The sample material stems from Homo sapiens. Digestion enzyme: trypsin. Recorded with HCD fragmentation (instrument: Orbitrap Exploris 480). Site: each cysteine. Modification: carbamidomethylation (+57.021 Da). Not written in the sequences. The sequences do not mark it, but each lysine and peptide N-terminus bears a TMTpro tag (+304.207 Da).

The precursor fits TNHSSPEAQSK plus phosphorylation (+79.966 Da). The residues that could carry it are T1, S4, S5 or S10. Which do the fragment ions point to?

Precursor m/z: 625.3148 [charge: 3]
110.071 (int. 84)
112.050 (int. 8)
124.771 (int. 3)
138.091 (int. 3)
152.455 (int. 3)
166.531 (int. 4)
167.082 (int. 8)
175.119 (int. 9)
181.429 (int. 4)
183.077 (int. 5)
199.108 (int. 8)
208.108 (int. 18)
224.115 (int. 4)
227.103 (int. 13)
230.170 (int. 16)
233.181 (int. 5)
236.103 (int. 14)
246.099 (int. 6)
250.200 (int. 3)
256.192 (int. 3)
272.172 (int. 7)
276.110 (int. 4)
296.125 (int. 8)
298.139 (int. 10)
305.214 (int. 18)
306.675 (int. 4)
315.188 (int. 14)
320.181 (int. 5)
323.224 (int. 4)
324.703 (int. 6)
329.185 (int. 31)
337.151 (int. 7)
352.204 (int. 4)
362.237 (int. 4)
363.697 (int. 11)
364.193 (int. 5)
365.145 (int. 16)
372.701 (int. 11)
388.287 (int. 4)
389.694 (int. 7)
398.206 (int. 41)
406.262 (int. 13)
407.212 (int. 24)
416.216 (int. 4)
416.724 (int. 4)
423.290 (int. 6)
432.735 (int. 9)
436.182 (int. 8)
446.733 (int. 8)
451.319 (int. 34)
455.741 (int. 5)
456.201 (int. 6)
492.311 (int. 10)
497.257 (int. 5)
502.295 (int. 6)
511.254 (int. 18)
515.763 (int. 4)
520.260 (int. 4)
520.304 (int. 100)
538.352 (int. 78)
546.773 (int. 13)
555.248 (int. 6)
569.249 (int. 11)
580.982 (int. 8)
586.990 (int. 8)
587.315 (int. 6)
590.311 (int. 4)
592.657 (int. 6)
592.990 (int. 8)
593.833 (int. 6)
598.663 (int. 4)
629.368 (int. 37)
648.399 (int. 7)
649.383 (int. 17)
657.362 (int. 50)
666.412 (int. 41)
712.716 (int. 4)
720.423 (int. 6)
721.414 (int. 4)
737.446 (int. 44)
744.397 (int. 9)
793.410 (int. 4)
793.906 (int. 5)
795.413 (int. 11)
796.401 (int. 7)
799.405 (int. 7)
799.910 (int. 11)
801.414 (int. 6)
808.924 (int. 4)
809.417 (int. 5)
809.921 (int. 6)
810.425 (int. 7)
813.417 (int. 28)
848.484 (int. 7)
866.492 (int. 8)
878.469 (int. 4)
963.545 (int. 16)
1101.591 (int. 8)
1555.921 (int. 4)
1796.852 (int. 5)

Supporting ion data: b4++ at 372.701 and b4 at 744.397. Fit: S5, not S4. Supporting ion data: b3++ at 329.185, b2 at 520.304 and b3 at 657.362. Fit: S5, not T1. With the modification on S5 there is a fit to y2 at 538.352, y3 at 666.412 and y4 at 737.446; with it on S10 there is not. The modification resides on S5; written in full, TNHSS[Phospho]PEAQSK.

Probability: 98%
Peaks accounted for:
- 110.071: imm H
- 199.108: int. PE-CO
- 227.103: int. PE
- 298.139: int. PEA
- 305.214: tag ion
- 320.181: b3-H2O++
- 324.703: y3-H2O++
- 329.185: b3++
- 363.697: b4-H2O++
- 364.193: b4-NH3++
- 372.701: b4++
- 406.262: b1
- 407.212: b5-H3PO4++
- 451.319: y1
- 455.741: b6-H3PO4++
- 456.201: b5++
- 492.311: a2
- 502.295: b2-H2O
- 520.260: b7-H3PO4++
- 520.304: b2
- 538.352: y2
- 569.249: b7++
- 592.657: p-H3PO4+++
- 592.990: p-H3PO4+++ isotope
- 629.368: a3
- 648.399: y3-H2O
- 649.383: y3-NH3
- 657.362: b3
- 666.412: y3
- 720.423: y4-NH3
- 737.446: y4
- 744.397: b4
- 813.417: b5-H3PO4
- 848.484: y5-H2O
- 866.492: y5
- 963.545: y6